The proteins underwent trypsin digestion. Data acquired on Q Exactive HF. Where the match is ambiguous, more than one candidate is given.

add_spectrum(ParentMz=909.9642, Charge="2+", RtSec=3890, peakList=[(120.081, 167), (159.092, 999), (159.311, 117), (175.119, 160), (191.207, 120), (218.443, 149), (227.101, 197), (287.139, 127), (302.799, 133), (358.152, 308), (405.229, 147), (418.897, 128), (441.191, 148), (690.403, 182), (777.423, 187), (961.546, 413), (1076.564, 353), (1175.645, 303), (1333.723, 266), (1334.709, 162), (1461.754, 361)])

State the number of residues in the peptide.
A total of 18 residues.

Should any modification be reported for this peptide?
No, none.

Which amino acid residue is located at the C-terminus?
R, arginine.

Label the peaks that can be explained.
ion	m/z
immonium W	159.092
y9	961.546
y15	1461.754
y10	1076.564
b3	358.152
y11	1175.645
y13	1333.723
y7	777.423
y6	690.403
y1	175.119
y3	405.229

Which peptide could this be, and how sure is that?
* NGWGASAVDALSTAIVMR (0.90)
* NGWGASAVDALSTAVIMR (0.10)
The fragments do not clearly separate these candidates.